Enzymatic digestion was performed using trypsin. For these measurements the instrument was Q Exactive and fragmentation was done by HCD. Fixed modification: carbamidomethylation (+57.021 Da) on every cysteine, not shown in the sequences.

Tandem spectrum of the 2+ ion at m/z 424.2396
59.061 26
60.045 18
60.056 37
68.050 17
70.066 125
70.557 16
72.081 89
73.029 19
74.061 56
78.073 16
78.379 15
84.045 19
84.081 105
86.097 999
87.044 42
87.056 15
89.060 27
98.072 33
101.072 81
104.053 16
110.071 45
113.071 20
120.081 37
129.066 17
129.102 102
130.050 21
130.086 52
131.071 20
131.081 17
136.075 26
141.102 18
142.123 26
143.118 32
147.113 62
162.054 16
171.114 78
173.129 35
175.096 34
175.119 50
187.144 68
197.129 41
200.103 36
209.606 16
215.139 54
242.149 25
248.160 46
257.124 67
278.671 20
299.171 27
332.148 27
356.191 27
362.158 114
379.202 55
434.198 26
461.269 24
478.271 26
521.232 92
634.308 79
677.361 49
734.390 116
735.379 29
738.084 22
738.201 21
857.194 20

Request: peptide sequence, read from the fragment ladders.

The precursor has m/z 424.2396 and charge 2+, which gives a neutral mass of 846.465 Da.

Take water plus a proton (19.018) as the start and read the y series from the C-terminus:
y1 147.113: +128.095 = K
y2 248.160: +101.047 = T
y3 379.202: +131.042 = M
y4 478.271: +99.069 = V
y6 677.361: +199.090 = a mass that would fit A + Q
y7 734.390: +57.029 = G
Difference between MH+ and the last y ion: 113.08 = L/I

b ladder (N-terminus first), start = proton (1.007):
b2 171.114: +170.107 = a mass that would fit A + V, or G + L/I
b3 242.149: +71.035 = A

b 242.149 plus y 478.271 differs from the neutral mass plus two protons by 128.06 = Q

The spectrum matches LGAQVMTK, whose calculated mass is 846.463 Da. Caveat: nothing in these steps tells L from I.

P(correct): 99%
Interpreted peaks: imm V (72.081), imm T (74.061), imm Q-NH3 (84.045), imm K-NH3 (84.081), imm L/I (86.097), imm Q (101.072), imm M (104.053), internal-GA (129.066), y1-H2O (129.102), y1-NH3 (130.086), a2 (143.118), y1 (147.113), b2 (171.114), internal-AQ (200.103), b3 (242.149), y2 (248.160), internal-GAQ (257.124), internal-AQV (299.171), internal-GAQV (356.191), y3 (379.202), y4 (478.271), y6 (677.361), y7 (734.390)